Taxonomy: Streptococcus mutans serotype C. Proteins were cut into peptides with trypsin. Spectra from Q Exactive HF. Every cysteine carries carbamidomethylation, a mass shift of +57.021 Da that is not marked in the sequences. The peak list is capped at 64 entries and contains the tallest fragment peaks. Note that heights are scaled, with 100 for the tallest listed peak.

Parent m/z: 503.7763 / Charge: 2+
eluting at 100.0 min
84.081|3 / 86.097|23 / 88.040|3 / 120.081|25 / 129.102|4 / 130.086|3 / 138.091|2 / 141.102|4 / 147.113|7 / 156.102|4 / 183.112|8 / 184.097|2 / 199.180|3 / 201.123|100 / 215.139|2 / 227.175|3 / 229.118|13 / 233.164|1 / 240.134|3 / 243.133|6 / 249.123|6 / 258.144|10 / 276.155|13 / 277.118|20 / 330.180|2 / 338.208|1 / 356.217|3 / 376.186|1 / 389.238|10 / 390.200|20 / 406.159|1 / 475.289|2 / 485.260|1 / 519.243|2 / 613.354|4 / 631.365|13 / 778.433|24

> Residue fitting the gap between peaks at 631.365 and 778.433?
Measured gap 147.068 versus residue mass 147.068: a match to phenylalanine (F).

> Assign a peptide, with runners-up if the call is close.
DLFELIEK
Confidence: 99%

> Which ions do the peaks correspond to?
147.113 -> y1, 276.155 -> y2, 389.238 -> y3, 631.365 -> y5, 778.433 -> y6, 229.118 -> b2, 376.186 -> b3, 129.102 -> y1-H2O, 130.086 -> y1-NH3, 258.144 -> y2-H2O, 613.354 -> y5-H2O, 88.040 -> a1, 201.123 -> a2, 199.180 -> internal LI-CO, 215.139 -> internal EL-CO, 227.175 -> internal LI, 243.133 -> internal EL, 249.123 -> internal FE-CO, 277.118 -> internal FE, 338.208 -> internal ELI-H2O, 356.217 -> internal ELI, 390.200 -> internal LFE, 485.260 -> internal ELIE, 84.081 -> K-NH3 immonium, 86.097 -> L/I immonium, 120.081 -> F immonium

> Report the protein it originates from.
PTS system mannose-specific EIIAB component (IGS65_009095, A0AAX1K2V9), residues 319 to 326.

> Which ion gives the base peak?
m/z 201.123 is due to a2, that is, the first 2 residues (DL), charge 1+, minus CO.

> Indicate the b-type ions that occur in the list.
b2 and b3.